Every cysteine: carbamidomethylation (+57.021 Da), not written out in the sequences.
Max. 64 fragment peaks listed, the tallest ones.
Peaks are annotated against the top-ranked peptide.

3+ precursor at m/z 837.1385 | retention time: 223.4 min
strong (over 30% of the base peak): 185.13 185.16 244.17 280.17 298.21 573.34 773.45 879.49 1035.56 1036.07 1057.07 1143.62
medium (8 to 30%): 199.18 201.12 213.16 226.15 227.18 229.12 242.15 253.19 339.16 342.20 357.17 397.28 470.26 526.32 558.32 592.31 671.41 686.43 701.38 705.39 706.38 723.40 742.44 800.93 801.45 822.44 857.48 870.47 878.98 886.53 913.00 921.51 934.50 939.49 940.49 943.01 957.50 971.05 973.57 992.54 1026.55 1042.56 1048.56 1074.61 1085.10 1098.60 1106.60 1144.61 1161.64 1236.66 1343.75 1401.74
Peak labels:
185.13,b2
185.16,int LV-28
199.18,int LL-28
201.12,int LS
213.16,int LV
226.15,y2-18
227.18,int LL
229.12,int VE
242.15,int QL
244.17,y2
298.21,b3
339.16,int EVQ-18
342.20,int LVE
357.17,int EVQ
397.28,b4
526.32,b5
558.32,y5
671.41,y6
701.38,y12^2+
742.44,y7
822.44,y14^2+
870.47,y15-17^2+
878.98,y15^2+
934.50,y16-17^2+
943.01,y16^2+
992.54,y17^2+
1042.56,y9
1048.56,y18-17^2+
1057.07,y18^2+
1106.60,y19^2+
1143.62,y10
1401.74,y12
Shortlist: {"ALLVEVQLLESK[+43.0058]TYHALSNLPK": "firm"}
PTMs: carbamylation on K12; Elemental formula: C114H189N29O34; Calculated monoisotopic mass: 2508.3952 Da; Mass error: -0.6 ppm; Cleavages seen: 14 of 21; Protein: 26S proteasome non-ATPase regulatory subunit 11 (PSMD11, O00231); Position in protein: 164-185; Organism: Homo sapiens; Neutral mass: 2508.394 Da; Residues the ladder does not order: A1-L2, L9-E10, S11-K12, Y14-H15, S18-L20, P21-K22

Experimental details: organism=Homo sapiens. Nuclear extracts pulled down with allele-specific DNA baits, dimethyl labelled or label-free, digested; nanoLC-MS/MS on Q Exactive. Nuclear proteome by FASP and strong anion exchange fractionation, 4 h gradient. Sample conditions: strain: LoVo. The digesting enzyme was trypsin. MS2 fragmentation method: HCD.